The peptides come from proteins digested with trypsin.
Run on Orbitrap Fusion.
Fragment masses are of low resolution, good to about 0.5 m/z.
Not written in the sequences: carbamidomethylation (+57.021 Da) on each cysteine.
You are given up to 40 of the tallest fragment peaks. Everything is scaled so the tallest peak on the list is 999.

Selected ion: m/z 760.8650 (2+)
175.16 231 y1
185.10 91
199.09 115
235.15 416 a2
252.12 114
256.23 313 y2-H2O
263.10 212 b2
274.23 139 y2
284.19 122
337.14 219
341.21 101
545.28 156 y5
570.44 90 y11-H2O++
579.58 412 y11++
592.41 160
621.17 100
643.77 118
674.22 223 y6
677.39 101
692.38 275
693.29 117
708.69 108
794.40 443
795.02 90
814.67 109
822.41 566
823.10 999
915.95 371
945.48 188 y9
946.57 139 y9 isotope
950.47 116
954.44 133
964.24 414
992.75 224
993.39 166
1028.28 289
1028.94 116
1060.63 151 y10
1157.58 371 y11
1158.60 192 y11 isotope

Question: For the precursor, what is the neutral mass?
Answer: A neutral mass of 1519.715 Da follows from (m/z − 1.00728) × 2.

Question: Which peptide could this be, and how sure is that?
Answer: DFTPDGTIEAAEVR (almost certain)